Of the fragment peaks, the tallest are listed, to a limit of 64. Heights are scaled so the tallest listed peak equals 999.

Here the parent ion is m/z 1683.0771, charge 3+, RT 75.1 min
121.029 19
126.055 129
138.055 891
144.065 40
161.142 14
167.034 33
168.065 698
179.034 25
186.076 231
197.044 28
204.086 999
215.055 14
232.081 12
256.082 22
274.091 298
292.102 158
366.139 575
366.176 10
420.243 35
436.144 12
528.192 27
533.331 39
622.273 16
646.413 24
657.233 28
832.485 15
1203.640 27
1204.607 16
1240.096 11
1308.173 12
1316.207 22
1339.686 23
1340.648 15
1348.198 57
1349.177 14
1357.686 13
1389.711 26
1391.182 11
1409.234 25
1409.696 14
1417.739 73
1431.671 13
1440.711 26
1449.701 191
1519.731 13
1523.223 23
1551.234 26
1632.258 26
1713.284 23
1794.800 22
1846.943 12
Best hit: no peptide assigned
Observed mass: 5046.209 Da

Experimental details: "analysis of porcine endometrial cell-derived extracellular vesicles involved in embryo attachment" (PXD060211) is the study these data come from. The sample was obtained from Sus scrofa domesticus. Sample conditions: strain: primary endometrial cells; material: extracellular vesicles from cell culture medium; medium: DMEM without fetal bovine serum. The digest was prepared with trypsin. Data were collected on Q Exactive.